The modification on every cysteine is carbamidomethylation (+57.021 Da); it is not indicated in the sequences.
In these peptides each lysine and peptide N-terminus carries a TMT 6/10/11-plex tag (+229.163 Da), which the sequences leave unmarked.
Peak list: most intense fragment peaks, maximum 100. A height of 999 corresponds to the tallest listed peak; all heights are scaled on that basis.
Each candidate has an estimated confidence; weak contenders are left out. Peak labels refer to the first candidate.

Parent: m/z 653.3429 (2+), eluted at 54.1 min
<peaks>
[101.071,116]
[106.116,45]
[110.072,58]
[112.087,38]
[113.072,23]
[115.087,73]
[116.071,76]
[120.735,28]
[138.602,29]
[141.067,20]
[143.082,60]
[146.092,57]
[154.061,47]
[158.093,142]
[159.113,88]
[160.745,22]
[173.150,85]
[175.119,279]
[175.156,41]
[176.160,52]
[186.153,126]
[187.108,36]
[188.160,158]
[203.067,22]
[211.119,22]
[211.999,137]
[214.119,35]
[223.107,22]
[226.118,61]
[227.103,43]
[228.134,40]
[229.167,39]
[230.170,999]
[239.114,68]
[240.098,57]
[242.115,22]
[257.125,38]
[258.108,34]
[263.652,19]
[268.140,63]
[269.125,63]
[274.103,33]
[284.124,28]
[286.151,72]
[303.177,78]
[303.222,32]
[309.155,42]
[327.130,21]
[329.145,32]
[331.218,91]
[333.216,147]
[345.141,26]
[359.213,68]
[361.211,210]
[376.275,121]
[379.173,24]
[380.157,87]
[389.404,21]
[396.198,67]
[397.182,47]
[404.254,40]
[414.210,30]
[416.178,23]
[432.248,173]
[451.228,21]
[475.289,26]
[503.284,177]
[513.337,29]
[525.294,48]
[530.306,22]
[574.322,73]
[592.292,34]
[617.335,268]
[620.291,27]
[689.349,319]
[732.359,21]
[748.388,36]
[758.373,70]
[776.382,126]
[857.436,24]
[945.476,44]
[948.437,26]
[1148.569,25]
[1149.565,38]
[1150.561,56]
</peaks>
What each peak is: 101.071 = imm Q, 112.087 = imm R-NH3, 158.093 = y1-NH3, 175.119 = y1, 214.119 = internal-AAA, 230.170 = whole tag, 258.108 = internal-AAD, 274.103 = internal-ADS, 286.151 = y2-NH3, 303.177 = y2, 329.145 = internal-AAAD, 333.216 = a1, 345.141 = internal-AADS, 361.211 = b1, 404.254 = a2, 414.210 = y3-NH3, 432.248 = b2, 475.289 = a3, 503.284 = b3, 530.306 = y4, 574.322 = b4, 617.335 = y5, 689.349 = b5, 732.359 = y6, 748.388 = a6, 758.373 = b6-H2O, 776.382 = b6, 857.436 = b7-H2O, 945.476 = y9
Proposed peptide: MAAADSVQQR, confident, 99%
Modified residues: only the fixed ones | Monoisotopic mass: 1304.6710 Da | Precursor error: +0.2 ppm | Share of listed intensity explained: 57% | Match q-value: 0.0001 | Source protein: Serine/arginine repetitive matrix protein 1 (SRRM1, Q8IYB3) | Residues: 473-482 | Taxon: Homo sapiens | Order taken from the database: V7-Q8

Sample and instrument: Organism(s): Homo sapiens. The study asks how N-glycosylation and ER quality control factors limit plasma membrane trafficking of PMP22 and its Charcot-Marie-Tooth disease variants. Myc-tagged wild type, glycosylation-deficient N41Q and unstable L16P PMP22 were expressed in HEK293 cells and co-immunoprecipitated with anti-myc beads; interacting proteins were quantified by TMT 6-plex against mock (untagged) controls. Recorded for this sample: strain: HEK293; material: cell lysate; treatment: anti-myc co-immunoprecipitation (PMP22 bait); extract: anti-myc immunoprecipitate; method: TMT 6-plex, MudPIT LC-MS/MS. Protein cleavage by trypsin. The peptide ions were fragmented by HCD.